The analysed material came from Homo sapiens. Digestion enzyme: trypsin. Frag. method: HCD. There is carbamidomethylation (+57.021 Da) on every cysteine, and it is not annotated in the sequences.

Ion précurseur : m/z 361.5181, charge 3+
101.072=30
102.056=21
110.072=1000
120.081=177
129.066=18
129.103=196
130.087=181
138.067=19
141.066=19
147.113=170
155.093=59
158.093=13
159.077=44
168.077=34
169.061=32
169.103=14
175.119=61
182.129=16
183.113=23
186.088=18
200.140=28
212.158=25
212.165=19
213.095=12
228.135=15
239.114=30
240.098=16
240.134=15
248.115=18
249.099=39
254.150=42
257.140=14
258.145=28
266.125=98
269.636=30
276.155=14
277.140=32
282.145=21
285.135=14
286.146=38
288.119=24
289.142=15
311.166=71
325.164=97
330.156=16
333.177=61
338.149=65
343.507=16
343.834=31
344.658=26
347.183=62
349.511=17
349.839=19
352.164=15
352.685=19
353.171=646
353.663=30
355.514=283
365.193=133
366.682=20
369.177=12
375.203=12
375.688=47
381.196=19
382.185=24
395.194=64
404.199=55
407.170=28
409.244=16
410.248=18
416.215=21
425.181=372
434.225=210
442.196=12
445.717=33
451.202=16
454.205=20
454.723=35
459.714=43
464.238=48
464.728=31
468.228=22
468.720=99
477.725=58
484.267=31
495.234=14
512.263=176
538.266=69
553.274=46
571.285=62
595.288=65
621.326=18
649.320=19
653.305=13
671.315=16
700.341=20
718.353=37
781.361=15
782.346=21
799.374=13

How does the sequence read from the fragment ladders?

The precursor's neutral mass is 1081.532 Da, given m/z 361.5181 and charge 3+.

In the y series, reading runs from the C-terminus and begins at water plus a proton (19.018):
y1 147.113: +128.095 = K
y2 276.155: +129.042 = E
y3 333.177: +57.022 = G
y4 434.225: +101.048 = T
y5 571.285: +137.060 = H
y6 718.353: +147.068 = F
Spacing between the final y ion and MH+: 364.19 = an open gap

Reading from the N-terminal end, the b series starts at a proton (1.007):
b2 266.125: +265.118 = possibly H + Q (order not shown)
b3 365.193: +99.068 = V
b4 512.263: +147.070 = F
b5 649.320: +137.057 = H

These steps get as far as [gap 265.118]VFHTGEK, leaving the gaps open.

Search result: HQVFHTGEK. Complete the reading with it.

- HQ: calculated 265.117, observed 265.118
Peptide mass: 1081.530 Da (calculated).

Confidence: firm
Annotation: 101.072: immonium Q; 102.056: immonium E; 110.072: immonium H; 120.081: immonium F; 129.103: y1-H2O; 130.087: y1-NH3; 141.066: internal TG-H2O; 147.113: y1; 159.077: internal TG; 200.140: internal QV-CO; 228.135: internal QV; 239.114: internal HT; 248.115: b2-H2O; 249.099: b2-NH3; 257.140: internal FH-CO; 258.145: y2-H2O; 266.125: b2; 276.155: y2; 277.140: y5-H2O^2; 285.135: internal FH; 286.146: y5^2; 288.119: internal TGE; 325.164: b5^2; 333.177: y3; 347.183: b3-H2O; 355.514: precursor-H2O^3; 365.193: b3; 366.682: b6-H2O^2; 375.203: internal QVF; 375.688: b6^2; 395.194: b7-H2O^2; 404.199: b7^2; 416.215: y4-H2O; 425.181: internal HTGE; 434.225: y4; 459.714: b8-H2O^2; 464.238: y8-H2O^2; 464.728: y8-NH3^2; 468.720: b8^2; 484.267: a4; 495.234: b4-NH3; 512.263: b4; 553.274: y5-H2O; 571.285: y5; 621.326: a5; 649.320: b5; 700.341: y6-H2O; 718.353: y6